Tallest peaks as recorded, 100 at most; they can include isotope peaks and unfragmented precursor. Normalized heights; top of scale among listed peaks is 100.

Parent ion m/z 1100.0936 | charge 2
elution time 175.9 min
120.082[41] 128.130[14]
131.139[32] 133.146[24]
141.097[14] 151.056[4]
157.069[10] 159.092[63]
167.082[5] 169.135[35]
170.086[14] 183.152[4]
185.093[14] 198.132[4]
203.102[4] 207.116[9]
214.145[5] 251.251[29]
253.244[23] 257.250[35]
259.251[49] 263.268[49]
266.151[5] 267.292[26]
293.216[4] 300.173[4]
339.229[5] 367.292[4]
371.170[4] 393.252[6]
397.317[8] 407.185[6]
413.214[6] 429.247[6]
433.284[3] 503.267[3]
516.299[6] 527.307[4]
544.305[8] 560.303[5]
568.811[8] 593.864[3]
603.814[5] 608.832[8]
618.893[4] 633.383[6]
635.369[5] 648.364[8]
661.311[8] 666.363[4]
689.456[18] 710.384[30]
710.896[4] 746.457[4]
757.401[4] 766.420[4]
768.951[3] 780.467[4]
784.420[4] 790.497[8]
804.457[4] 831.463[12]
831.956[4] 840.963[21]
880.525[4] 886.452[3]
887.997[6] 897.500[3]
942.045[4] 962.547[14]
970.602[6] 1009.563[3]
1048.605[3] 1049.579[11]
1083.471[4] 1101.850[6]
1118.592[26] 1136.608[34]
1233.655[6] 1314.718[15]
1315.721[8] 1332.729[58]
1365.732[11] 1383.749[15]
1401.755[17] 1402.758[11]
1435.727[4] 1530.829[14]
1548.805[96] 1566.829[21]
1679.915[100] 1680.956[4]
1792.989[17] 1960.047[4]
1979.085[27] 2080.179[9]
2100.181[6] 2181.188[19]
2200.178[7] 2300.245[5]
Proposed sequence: [TMTpro]-LASLTDGSSPVSFLIWTT
Chance of being right: 99%
PTMs: a TMTpro tag on the N-terminus
Elemental formula: C95[13C]7H160N20[15N]2O31
Mass error: -3.1 ppm
Explained intensity: 50%
Cleavages seen: 11 of 17
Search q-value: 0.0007
Specificity: one end was not made by the enzyme
Order not fixed by the main ion series: L1-L4, D6-G7, S12-F13
Fragment annotation:
1679.915,b14
1548.805,b13-18
159.092,W immonium
1332.729,b11
120.082,F immonium
1136.608,b9
131.139,reporter ion
1979.085,b16
1118.592,b9-18
133.146,reporter ion
1566.829,b13
689.456,b4
1401.755,b12-18
1792.989,b15
1314.718,b11-18
185.093,SP internal
962.547,b7
128.130,reporter ion
1049.579,b8
1402.758,b12-18 iso1
1315.721,b11-18 iso1
790.497,b5
407.185,y3
1233.655,b10
167.082,SP-18 internal
203.102,y2-18

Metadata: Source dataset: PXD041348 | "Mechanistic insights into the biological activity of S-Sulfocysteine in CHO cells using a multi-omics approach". Sample from Cricetulus griseus. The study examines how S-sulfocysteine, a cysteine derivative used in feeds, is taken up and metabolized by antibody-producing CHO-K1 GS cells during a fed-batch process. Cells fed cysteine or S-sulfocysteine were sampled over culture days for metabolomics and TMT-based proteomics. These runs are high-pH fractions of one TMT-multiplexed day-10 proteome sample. Sample conditions: run type: fraction series; strain: CHO-K1 GS; material: cells; extract: tryptic peptides, high pH reversed-phase fraction; fraction: fraction 4. Protein digestion was performed with trypsin. Mass spectrometer: timsTOF Pro.